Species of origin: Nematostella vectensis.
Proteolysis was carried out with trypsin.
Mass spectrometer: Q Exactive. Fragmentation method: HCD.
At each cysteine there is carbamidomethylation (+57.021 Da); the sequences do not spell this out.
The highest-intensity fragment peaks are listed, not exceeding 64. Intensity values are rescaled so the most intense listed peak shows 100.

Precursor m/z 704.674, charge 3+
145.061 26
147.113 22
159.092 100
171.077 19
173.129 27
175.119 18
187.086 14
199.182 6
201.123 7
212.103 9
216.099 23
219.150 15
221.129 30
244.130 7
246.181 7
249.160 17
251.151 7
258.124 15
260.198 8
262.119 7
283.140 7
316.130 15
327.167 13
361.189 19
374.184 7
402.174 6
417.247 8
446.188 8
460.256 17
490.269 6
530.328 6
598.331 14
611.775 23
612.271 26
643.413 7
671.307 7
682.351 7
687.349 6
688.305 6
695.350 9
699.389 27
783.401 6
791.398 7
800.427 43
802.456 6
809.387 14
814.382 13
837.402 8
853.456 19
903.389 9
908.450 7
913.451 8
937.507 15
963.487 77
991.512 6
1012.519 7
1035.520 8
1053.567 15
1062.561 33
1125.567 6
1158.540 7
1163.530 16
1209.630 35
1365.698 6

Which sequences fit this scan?
SGAWEESGVFVYTTSNHIK, probability 0.99

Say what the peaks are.
145.06  b2
147.11  y1
159.09  imm W
216.10  b3
244.13  int. SGV
251.15  int. HI
258.12  int. AW
260.20  y2
316.13  int. WE
374.18  a4
402.17  b4
598.33  y5
682.35  y6-NH3
699.39  y6
783.40  y7-NH3
791.40  y14^2
800.43  y7
903.39  b9
963.49  y8
1062.56  y9
1209.63  y10
1365.70  y12

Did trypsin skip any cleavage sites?
None were missed.

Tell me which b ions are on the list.
b2, b3, b4 and b9.

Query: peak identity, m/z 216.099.
m/z: 216.099 | Ion: b3 | Description: the first 3 residues (SGA), charge 1+